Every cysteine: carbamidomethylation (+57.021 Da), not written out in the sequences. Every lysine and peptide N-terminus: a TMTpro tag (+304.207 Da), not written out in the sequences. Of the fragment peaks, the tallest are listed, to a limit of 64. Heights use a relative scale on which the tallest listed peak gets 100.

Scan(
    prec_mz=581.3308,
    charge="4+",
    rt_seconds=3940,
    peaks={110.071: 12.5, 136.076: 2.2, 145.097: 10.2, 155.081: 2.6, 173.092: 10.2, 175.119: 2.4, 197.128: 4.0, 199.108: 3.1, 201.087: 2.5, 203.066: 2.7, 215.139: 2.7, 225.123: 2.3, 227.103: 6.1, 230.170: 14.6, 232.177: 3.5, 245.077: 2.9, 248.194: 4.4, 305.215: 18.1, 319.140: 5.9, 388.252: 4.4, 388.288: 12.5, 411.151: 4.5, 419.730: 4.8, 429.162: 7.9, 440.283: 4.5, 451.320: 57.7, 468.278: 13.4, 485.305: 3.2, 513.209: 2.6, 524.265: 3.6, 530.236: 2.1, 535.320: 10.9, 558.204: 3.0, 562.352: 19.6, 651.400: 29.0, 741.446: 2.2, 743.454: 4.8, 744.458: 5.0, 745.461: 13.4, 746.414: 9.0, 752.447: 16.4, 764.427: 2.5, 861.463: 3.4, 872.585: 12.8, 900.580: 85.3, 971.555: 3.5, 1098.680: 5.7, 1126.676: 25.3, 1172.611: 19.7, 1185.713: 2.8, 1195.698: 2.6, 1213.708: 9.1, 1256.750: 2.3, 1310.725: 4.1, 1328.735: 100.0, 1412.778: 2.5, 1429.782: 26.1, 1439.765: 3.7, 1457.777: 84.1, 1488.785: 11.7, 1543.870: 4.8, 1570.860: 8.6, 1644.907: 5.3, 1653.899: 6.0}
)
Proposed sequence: YKPESDELTAEK
Conf.: firm
Modified residues: only the fixed ones
Elemental formula: C85[13C]21H171N17[15N]6O33
Calculated monoisotopic mass: 2321.2936 Da
Share of listed intensity explained: 76%
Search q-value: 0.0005
Source protein: Protein disulfide-isomerase (P4hb, P09103)
Location: 329-340
Residues the ladder does not order: P3-E4, A10-E11
Annotation: 451.320 = y1, 651.400 = y3, 752.447 = y4, 468.278 = b1, 900.580 = b2, 1126.676 = b4, 1213.708 = b5, 1328.735 = b6, 1457.777 = b7, 1570.860 = b8, 562.352 = y2-H2O, 1195.698 = b5-H2O, 1310.725 = b6-H2O, 1439.765 = b7-H2O, 1653.899 = b9-H2O, 440.283 = a1, 872.585 = a2, 1098.680 = a4, 1185.713 = a5, 1429.782 = a7, 145.097 = int(TA-CO), 155.081 = int(TA-H2O), 173.092 = int(TA), 197.128 = int(LT-H2O), 199.108 = int(PE-CO), 201.087 = int(AE), 203.066 = int(SD), 215.139 = int(LT), 227.103 = int(PE), 245.077 = int(DE), 429.162 = int(PESD), 558.204 = int(PESDE), 136.076 = immonium Y, 305.215 = cleaved tag

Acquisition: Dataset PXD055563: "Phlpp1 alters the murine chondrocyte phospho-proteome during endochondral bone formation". Source organism: Mus musculus. Recorded for this sample: material: chondrocytes; extract: phosphopeptide enriched (Fe-NTA); fraction: 02. Enzyme: trypsin. Instrument of acquisition: Orbitrap Fusion Lumos.